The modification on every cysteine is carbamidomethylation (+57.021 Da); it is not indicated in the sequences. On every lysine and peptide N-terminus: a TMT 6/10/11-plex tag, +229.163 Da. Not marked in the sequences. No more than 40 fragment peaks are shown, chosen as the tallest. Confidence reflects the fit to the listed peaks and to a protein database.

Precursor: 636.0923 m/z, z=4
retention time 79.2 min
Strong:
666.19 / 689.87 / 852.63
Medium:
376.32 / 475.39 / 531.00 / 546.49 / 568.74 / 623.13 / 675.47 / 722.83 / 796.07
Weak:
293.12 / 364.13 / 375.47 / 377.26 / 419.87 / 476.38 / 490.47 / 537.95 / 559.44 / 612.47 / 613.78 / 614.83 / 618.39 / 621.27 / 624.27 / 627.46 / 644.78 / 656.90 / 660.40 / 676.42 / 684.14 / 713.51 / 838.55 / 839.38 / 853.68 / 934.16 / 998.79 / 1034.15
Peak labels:
376.32,y1
377.26,y1 13C
419.87,y5^2
475.39,y2
531.00,b13^3
546.49,y3
568.74,b14^3
623.13,b15^3
666.19,b16^3
675.47,y4
676.42,y4 13C
689.87,b17^3
722.83,b18^3
796.07,b13^2
838.55,y5
839.38,y5 13C
852.63,b14^2
934.16,b15^2
998.79,b16^2
1034.15,b17^2
First choice: NLHDALSGHTSNNIYEAVK (fairly confident)
Molecular formula: C105[13C]8H179N29[15N]2O35 | Monoisotopic mass: 2540.3389 Da | Share of listed intensity explained: 88% | Cleavages seen: 6 of 18 | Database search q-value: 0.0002 | Protein's organism: Homo sapiens | Residues the ladder does not order: N1-N13

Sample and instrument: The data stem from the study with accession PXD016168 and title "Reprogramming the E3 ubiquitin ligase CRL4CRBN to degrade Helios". The sample was sourced from Homo sapiens. Recorded for this sample: run type: fraction series; strain: Jurkat; material: cells; health: T-cell acute lymphoblastic leukemia cell line; time: 4 hours; tmt channels: vehicle (DMSO) x3, ALV1 1 µM, ALV2 1 µM; fraction: 15. The proteins had been digested by trypsin. Peptides were fragmented with CID and the spectra were recorded on Orbitrap Fusion Lumos. Fragment masses are of low resolution, good to about 0.5 m/z.